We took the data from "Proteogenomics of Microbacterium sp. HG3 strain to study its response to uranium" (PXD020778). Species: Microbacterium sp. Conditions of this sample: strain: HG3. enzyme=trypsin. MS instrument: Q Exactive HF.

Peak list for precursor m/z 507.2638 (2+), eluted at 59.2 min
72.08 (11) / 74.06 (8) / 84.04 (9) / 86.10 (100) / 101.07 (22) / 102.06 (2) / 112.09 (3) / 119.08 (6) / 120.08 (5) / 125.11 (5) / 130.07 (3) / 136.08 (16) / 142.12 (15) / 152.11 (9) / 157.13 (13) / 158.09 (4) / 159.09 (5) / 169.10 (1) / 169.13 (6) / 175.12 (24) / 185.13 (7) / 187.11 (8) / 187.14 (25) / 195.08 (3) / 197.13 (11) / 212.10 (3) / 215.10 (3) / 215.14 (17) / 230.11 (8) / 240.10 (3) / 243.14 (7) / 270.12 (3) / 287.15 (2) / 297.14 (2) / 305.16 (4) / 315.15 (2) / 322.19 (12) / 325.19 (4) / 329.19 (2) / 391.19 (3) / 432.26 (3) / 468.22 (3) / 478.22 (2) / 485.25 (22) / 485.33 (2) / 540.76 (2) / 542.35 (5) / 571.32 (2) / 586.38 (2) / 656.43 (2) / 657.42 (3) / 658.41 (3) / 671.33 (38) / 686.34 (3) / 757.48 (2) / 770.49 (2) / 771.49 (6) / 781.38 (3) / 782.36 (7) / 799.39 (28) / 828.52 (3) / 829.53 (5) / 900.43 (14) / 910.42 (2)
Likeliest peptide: LTQWYFR 0.99
Chemical formula: C50H68N12O11 | Share of listed intensity explained: 70% | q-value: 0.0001 | From protein: Leucine--tRNA ligase (leuS, A0A4Y4B777) | Order taken from the database: none
Interpreted peaks: 74.06 is Imm-T, 84.04 is Imm-Q-NH3, 86.10 is Imm-L/I, 101.07 is Imm-Q, 112.09 is Imm-R-NH3, 120.08 is Imm-F, 136.08 is Imm-Y, 158.09 is y1-NH3, 159.09 is Imm-W, 175.12 is y1, 187.14 is a2, 197.13 is b2-H2O, 212.10 is int(TQ-H2O), 215.14 is b2, 230.11 is int(TQ), 287.15 is int(QW-CO), 305.16 is y2-NH3, 315.15 is int(QW), 322.19 is y2, 325.19 is b3-H2O, 468.22 is y3-NH3, 485.25 is y3, 671.33 is y4, 782.36 is y5-NH3, 799.39 is y5, 900.43 is y6